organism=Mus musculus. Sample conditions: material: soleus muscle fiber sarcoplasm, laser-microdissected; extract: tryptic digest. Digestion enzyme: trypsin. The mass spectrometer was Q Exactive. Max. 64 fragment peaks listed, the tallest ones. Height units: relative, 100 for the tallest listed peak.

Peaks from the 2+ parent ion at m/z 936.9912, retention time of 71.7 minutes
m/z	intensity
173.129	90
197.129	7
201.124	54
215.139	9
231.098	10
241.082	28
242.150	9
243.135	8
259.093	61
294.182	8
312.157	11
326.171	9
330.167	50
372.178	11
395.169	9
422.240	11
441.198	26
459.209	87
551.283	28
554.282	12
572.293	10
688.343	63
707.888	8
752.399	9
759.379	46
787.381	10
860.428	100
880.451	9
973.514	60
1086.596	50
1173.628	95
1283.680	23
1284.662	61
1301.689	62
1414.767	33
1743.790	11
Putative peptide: SIEEIQSLITAHEQFK
Conf.: very strong, 99%
Mods: none
Chemical formula: C83H133N21O28
Mass error: +2.6 ppm
Share of listed intensity explained: 97%
Bond coverage: 13 of 15
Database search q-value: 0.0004
Protein: Alpha-actinin-2 (Actn2, Q9JI91)
Species: Mus musculus
Order not fixed by the main ion series: S1-I2, F15-K16
Assignments: 173.129: a2 | 197.129: internal-IT-H2O | 201.124: b2 | 215.139: internal-IT | 231.098: internal-EE-CO | 241.082: internal-EE-H2O | 242.150: internal-IQ | 243.135: internal-IE | 259.093: internal-EE | 294.182: y2 | 312.157: b3-H2O | 330.167: b3 | 372.178: internal-IEE | 395.169: internal-HEQ | 422.240: y3 | 441.198: b4-H2O | 459.209: b4 | 551.283: y4 | 554.282: b5-H2O | 572.293: b5 | 688.343: y5 | 707.888: y12²⁺ | 759.379: y6 | 787.381: b7 | 860.428: y7 | 973.514: y8 | 1086.596: y9 | 1173.628: y10 | 1283.680: y11-H2O | 1284.662: y11-NH3 | 1301.689: y11 | 1414.767: y12